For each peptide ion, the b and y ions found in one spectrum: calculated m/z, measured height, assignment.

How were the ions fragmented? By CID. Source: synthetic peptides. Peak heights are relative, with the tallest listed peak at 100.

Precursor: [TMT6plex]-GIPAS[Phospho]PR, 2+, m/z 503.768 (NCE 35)
175.119 22 y1
255.607 15 y4++
272.172 100 y2
287.192 2 b1
304.134 2 y5++
360.676 2 y6++
400.276 3 b2
439.170 4 y3
497.328 8 b3
568.366 6 b4
607.260 4 y5
720.344 2 y6
735.364 94 b5
832.417 6 b6

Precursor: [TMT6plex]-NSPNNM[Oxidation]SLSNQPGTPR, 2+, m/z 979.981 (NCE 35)
344.213 29 b1
373.219 3 y3
430.241 7 y4
431.245 66 b2
527.294 100 y5
528.298 16 b3
642.341 13 b4
655.352 19 y6
659.314 3 y12++
756.384 25 b5
764.862 6 y14++
769.395 22 y7
808.378 6 y15++
856.427 53 y8
903.419 16 b6
969.511 12 y9
990.451 6 b7
1056.543 32 y10
1103.535 29 b8
1190.567 16 b9
1203.579 12 y11
1304.610 24 b10
1317.622 10 y12
1431.665 9 y13
1432.669 91 b11
1528.717 75 y14
1529.722 38 b12
1586.743 4 b13
1615.749 35 y15
1687.791 28 b14
1784.844 6 b15

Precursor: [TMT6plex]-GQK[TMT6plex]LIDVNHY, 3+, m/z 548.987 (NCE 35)
182.081 1 y1
319.140 9 y2
380.685 3 y6++
386.758 4 b3++
433.183 3 y3
443.300 6 b4++
499.842 13 b5++
532.251 9 y4
557.355 100 b6++
606.889 16 b7++
615.856 18 y8++
647.278 1 y5
663.911 96 b8++
732.440 9 b9++

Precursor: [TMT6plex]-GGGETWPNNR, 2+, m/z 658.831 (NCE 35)
287.192 5 b1
289.162 4 y2
344.213 5 b2
401.235 7 b3
403.205 2 y3
458.717 1 y7++
500.258 44 y4
530.277 55 b4
631.325 52 b5
686.337 18 y5
787.385 49 y6
817.404 100 b6
916.427 6 y7
973.449 5 y8
1028.500 12 b8
1030.470 10 y9
1142.543 22 b9